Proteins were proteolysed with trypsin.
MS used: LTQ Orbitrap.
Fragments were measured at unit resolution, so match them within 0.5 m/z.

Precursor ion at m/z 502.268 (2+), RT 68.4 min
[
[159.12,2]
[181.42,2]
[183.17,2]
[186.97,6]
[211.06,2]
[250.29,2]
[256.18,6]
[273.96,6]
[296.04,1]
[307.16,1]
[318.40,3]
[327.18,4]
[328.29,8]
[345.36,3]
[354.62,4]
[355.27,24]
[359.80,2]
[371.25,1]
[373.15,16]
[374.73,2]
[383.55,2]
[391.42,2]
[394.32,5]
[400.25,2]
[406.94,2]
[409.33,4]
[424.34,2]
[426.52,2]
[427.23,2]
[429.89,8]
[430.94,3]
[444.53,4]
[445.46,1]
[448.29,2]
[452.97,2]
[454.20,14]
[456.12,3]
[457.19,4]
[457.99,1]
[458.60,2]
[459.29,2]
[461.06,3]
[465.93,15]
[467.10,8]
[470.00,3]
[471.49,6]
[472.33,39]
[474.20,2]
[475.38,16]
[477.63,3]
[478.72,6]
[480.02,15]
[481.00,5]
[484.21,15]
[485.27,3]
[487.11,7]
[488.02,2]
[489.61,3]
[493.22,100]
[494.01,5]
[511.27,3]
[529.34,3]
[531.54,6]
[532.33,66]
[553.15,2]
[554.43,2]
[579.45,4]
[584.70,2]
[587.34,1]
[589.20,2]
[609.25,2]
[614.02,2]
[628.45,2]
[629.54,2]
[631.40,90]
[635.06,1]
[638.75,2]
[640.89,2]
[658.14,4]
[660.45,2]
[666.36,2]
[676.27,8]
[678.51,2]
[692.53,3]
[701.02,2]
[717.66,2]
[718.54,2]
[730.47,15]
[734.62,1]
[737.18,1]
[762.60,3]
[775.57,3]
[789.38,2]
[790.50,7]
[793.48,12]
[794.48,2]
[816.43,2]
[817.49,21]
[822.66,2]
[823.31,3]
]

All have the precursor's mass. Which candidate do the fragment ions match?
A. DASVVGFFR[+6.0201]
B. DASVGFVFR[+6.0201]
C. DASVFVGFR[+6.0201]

Candidate A. Count of matched b and y ions: 16 for A, 14 for B and 13 for C.

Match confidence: 99%
Peak annotations: 159.12 = a2; 186.97 = b2; 256.18 = b3-H2O; 328.29 = y2; 355.27 = b4-H2O; 373.15 = b4; 454.20 = b5-H2O; 472.33 = b5; 475.38 = y3; 493.22 = parent-H2O 2+; 511.27 = b6-H2O; 529.34 = b6; 532.33 = y4; 631.40 = y5; 676.27 = b7; 730.47 = y6; 817.49 = y7; 823.31 = b8